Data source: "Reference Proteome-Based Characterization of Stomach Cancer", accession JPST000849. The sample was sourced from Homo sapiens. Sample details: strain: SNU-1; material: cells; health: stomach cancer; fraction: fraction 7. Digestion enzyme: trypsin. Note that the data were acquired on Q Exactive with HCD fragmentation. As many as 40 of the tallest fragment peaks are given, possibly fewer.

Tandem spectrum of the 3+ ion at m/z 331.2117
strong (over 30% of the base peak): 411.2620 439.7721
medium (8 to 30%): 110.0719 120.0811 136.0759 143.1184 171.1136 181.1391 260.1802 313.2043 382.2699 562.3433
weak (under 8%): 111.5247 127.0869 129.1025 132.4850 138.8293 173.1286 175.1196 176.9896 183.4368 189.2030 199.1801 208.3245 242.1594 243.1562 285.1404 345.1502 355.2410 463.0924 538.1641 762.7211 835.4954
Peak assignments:
181.1391: y1
562.3433: y6
242.1594: y7+++
411.2620: y8++
439.7721: y9++
171.1136: b2
143.1184: a2
260.1802: PR(+6.02) internal
Peptide call: LGPR(+6.02)PGGLGR(+6.02)
Probability correct: 70%
Other contenders: none of these - 30%
Measured neutral mass: 990.613 Da